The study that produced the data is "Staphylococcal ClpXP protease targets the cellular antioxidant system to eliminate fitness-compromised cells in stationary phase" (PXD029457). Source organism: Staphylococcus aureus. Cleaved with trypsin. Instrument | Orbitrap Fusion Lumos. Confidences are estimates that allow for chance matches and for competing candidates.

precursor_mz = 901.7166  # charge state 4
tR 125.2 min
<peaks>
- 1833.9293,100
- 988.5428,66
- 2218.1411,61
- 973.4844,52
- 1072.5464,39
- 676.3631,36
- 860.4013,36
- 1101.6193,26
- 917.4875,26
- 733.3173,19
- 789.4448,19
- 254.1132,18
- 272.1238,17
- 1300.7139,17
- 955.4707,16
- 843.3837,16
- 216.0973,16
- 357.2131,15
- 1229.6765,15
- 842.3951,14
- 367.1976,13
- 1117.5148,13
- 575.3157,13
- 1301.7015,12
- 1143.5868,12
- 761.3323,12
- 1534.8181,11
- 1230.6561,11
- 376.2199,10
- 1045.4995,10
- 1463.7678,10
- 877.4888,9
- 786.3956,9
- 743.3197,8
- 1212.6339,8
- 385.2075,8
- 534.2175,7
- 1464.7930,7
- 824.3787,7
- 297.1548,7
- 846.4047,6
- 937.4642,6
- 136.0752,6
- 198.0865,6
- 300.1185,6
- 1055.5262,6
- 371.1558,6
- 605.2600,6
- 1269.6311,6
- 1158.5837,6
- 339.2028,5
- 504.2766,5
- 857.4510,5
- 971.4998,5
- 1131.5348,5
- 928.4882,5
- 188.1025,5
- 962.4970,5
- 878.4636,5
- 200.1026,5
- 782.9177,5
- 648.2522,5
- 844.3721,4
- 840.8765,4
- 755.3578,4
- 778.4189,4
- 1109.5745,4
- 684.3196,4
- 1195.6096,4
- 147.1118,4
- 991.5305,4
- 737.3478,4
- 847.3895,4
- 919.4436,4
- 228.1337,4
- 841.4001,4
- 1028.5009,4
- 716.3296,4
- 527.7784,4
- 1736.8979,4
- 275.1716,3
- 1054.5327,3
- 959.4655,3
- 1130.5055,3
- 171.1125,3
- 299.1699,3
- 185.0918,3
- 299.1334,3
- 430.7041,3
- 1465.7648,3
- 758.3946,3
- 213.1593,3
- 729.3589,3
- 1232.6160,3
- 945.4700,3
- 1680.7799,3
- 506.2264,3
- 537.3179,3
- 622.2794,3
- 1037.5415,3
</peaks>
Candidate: NTTSEDIVIVAGSVPSSIPSDAYAQIAQITAQTGAK
Reliability: 99%
Modified residues: none | Bond coverage: 24 of 35 | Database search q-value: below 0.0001 | Observed mass: 3602.837 Da | Order not shown by the fragments: N1-T2, T3-D6, G12-V14, P15-I18, S20-D21, G34-A35
Fragment ions: 136.0752 is imm Y | 147.1118 is y1 | 171.1125 is VA internal | 185.0918 is PS internal | 188.1025 is a2 | 198.0865 is b2-H2O | 200.1026 is AQ internal | 213.1593 is IV internal | 216.0973 is b2 | 228.1337 is VAG internal | 254.1132 is PSS-H2O internal | 272.1238 is PSS internal | 275.1716 is y3 | 299.1334 is b3-H2O | 300.1185 is b3-NH3 | 371.1558 is PSDA internal | 376.2199 is y4 | 385.2075 is PSSI internal | 504.2766 is y5 | 534.2175 is PSDAY internal | 575.3157 is y6 | 648.2522 is b6 | 676.3631 is y7 | 743.3197 is b7-H2O | 761.3323 is b7 | 789.4448 is y8 | 842.3951 is b8-H2O | 843.3837 is b8-NH3 | 860.4013 is b8 | 917.4875 is y9 | 955.4707 is b9-H2O | 971.4998 is y10-NH3 | 973.4844 is b9 | 988.5428 is y10 | 1054.5327 is b10-H2O | 1055.5262 is b10-NH3 | 1072.5464 is b10 | 1101.6193 is y11 | 1109.5745 is y22++ | 1143.5868 is b11 | 1229.6765 is y12 | 1269.6311 is b13-H2O | 1300.7139 is y13 | 1463.7678 is y14 | 1465.7648 is b15-H2O | 1534.8181 is y15 | 1736.8979 is y17 | 1833.9293 is y18 | 2218.1411 is y22